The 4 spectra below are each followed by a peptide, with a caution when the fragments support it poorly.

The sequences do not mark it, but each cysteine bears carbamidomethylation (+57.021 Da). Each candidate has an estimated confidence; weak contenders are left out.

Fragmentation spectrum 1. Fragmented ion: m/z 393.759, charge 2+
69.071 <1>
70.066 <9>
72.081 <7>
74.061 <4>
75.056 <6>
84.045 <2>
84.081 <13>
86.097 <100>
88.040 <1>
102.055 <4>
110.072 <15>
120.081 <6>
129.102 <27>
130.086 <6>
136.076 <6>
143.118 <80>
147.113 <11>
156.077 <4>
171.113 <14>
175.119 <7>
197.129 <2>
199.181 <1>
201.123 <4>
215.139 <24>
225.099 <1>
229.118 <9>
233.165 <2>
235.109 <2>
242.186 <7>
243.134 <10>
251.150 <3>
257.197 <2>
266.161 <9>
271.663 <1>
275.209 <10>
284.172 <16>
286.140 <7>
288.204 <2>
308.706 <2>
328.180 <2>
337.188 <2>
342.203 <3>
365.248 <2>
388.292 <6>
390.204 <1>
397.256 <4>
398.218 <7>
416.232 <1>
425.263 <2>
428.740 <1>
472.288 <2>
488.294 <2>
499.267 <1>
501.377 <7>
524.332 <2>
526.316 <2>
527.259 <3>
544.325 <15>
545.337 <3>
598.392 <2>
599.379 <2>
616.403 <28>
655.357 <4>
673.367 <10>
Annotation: 84.081: imm(K-NH3), 86.097: imm(L/I), 88.040: imm(D), 129.102: y1-H2O, 130.086: y1-NH3, 143.118: a2, 147.113: y1, 171.113: b2, 201.123: internal ID-CO, 229.118: internal ID, 242.186: internal LK, 257.197: y2-H2O, 275.209: y2, 286.140: b3, 308.706: y5(2+), 342.203: internal IDL, 365.248: y6(2+), 388.292: y3, 501.377: y4, 598.392: y5-H2O, 599.379: y5-NH3, 616.403: y5
First choice: GIDLLKK
Conf.: fairly confident
Precursor neutral mass: 785.503 Da

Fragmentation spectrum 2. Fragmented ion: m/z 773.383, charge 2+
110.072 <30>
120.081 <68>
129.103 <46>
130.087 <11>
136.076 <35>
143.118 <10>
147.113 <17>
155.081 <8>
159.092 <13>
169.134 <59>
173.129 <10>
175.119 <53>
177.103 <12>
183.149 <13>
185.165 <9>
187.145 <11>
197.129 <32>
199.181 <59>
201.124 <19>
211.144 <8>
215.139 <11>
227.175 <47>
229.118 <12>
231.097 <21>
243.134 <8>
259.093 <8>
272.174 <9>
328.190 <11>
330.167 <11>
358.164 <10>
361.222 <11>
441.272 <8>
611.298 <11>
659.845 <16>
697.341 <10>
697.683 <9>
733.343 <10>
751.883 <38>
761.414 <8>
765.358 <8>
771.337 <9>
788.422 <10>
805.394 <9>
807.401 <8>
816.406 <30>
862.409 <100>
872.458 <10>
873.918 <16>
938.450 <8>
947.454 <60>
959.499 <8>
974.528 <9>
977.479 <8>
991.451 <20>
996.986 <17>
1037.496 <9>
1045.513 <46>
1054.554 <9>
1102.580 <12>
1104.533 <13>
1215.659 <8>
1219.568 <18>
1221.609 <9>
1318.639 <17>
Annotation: no ion series assigned
First choice: unidentified
Precursor neutral mass: 1544.751 Da

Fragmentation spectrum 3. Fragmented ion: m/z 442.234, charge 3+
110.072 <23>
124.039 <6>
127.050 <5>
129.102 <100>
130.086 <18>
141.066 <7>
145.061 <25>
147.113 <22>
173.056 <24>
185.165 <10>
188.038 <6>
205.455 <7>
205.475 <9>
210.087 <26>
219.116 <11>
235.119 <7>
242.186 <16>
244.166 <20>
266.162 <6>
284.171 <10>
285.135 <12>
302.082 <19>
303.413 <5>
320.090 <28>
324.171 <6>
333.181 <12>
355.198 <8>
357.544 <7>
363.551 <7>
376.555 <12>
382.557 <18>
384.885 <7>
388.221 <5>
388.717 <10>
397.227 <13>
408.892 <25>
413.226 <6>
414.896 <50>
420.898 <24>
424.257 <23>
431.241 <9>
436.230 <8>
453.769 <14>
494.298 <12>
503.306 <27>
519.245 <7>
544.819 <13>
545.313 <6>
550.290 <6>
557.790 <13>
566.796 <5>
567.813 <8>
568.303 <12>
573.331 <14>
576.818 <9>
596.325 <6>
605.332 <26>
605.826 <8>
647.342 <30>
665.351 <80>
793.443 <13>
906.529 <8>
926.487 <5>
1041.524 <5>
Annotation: no ion series assigned
First choice: unassigned
Precursor neutral mass: 1323.680 Da

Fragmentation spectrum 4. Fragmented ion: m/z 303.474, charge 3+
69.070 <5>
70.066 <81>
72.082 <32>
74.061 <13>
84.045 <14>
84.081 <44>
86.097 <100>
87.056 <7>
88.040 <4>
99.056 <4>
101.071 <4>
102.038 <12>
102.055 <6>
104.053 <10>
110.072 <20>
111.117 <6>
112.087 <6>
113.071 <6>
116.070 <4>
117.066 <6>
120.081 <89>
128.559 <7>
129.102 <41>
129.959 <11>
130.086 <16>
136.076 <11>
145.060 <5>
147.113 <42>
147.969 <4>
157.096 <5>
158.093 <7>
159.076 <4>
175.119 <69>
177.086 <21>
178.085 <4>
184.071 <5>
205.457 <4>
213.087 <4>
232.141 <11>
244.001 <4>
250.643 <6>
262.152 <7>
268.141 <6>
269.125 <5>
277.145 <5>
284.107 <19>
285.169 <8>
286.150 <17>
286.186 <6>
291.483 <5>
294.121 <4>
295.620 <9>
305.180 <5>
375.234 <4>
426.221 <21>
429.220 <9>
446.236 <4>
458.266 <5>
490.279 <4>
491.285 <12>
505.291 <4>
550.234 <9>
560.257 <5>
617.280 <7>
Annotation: no ion series assigned
First choice: unassigned
Precursor neutral mass: 907.400 Da

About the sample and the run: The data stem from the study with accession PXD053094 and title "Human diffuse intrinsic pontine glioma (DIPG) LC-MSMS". The sample was taken from Homo sapiens. The study examines how H3.3K27M oncohistones drive CREB5/ID1 expression to sustain stem-like states in diffuse intrinsic pontine glioma cells, and how CREB5 cooperates with BRG1. Flag-tag immunoprecipitation coupled with mass spectrometry was used to identify interaction partners of a Flag-tagged bait, compared with an empty-vector control. Sample conditions: material: anti-Flag immunoprecipitate from whole-cell lysate; extract: Flag affinity pull-down, SDS-PAGE gel bands. Digestion of the proteins employed trypsin. The spectra come from Q Exactive HF, and fragmentation was by HCD.